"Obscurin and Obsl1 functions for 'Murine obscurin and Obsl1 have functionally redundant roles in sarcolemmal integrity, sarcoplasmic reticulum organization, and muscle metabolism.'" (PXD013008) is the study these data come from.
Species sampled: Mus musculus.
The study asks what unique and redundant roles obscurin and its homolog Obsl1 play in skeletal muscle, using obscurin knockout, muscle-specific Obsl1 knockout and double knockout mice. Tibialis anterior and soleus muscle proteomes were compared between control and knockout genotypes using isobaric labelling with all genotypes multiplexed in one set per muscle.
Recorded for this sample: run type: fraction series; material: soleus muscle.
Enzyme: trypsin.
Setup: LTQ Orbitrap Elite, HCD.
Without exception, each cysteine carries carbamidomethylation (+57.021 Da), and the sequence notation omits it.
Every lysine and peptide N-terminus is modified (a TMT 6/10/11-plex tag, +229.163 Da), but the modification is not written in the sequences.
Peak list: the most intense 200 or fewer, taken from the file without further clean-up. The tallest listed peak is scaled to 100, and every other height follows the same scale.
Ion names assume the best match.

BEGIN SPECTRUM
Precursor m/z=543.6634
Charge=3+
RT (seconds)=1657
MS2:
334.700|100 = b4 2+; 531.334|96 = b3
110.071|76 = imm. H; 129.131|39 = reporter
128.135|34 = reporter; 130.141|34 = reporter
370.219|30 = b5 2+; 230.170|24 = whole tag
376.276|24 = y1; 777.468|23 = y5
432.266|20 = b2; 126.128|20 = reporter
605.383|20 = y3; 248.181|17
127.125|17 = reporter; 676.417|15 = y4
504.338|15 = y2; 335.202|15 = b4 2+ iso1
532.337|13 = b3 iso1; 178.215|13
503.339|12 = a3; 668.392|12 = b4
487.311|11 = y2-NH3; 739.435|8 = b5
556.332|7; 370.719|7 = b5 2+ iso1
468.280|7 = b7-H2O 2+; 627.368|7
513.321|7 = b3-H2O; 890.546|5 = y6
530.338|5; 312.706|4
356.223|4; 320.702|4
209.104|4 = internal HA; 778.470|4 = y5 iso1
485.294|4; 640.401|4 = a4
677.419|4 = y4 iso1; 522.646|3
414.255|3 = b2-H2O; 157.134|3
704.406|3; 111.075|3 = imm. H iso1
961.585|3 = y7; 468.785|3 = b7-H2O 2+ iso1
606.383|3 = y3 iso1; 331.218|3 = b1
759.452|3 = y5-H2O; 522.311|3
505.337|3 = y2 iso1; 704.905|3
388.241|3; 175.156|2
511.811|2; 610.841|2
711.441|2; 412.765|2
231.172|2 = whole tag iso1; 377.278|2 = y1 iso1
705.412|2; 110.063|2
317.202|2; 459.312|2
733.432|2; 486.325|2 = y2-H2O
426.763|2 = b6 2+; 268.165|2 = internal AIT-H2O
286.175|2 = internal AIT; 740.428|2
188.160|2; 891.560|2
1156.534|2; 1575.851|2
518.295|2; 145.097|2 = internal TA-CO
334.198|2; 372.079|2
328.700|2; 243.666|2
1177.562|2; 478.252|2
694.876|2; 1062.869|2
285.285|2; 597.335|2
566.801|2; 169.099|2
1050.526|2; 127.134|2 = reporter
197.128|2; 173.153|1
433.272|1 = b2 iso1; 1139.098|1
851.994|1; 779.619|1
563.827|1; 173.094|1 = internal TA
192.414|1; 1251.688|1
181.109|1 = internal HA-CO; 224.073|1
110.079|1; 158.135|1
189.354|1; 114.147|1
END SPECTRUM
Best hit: TTVHAITATQK (high)
PTMs: only the fixed ones
Chemical formula: C66[13C]8H127N17[15N]2O21
Mass error: +1.3 ppm
Backbone bonds with an ion: 10 of 10
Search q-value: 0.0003
Precursor neutral mass: 1627.968 Da